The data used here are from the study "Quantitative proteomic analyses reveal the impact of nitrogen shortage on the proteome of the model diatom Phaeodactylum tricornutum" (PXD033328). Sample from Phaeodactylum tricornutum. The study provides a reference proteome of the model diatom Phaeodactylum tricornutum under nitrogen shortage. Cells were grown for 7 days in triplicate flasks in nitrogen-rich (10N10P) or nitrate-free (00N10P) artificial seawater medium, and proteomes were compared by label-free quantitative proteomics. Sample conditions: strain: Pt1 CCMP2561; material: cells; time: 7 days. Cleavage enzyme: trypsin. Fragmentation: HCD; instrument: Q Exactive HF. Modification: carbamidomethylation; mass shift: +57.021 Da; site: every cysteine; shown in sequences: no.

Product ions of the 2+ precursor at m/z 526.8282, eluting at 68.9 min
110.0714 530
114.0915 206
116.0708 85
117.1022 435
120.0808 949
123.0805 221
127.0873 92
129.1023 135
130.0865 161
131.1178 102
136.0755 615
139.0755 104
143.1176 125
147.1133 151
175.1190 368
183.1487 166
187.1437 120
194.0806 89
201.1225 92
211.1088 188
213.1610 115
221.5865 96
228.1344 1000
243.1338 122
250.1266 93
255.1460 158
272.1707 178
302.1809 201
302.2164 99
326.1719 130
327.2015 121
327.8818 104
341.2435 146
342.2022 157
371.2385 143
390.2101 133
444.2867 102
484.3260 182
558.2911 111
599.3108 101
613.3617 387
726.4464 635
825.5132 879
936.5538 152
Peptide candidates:
- VQVLELVPR 99%
PTMs: none; Molecular formula: C48H85N13O13; Calculated monoisotopic mass: 1051.6390 Da; Intensity explained: 46%; Protein: Beta-adaptin appendage C-terminal subdomain domain-containing protein (AP4beta, B7G374); Residues: 243-251; Protein's organism: Phaeodactylum tricornutum; Neutral mass: 1051.642 Da; Order not fixed by the main ion series: V1-Q2
Annotation:
175.1190,y1
211.1088,b2-NH3
213.1610,internal VL
228.1344,b2
243.1338,internal LE
255.1460,y2-NH3
272.1707,y2
327.2015,b3
342.2022,internal VLE
371.2385,y3
484.3260,y4
613.3617,y5
726.4464,y6
825.5132,y7
936.5538,y8-NH3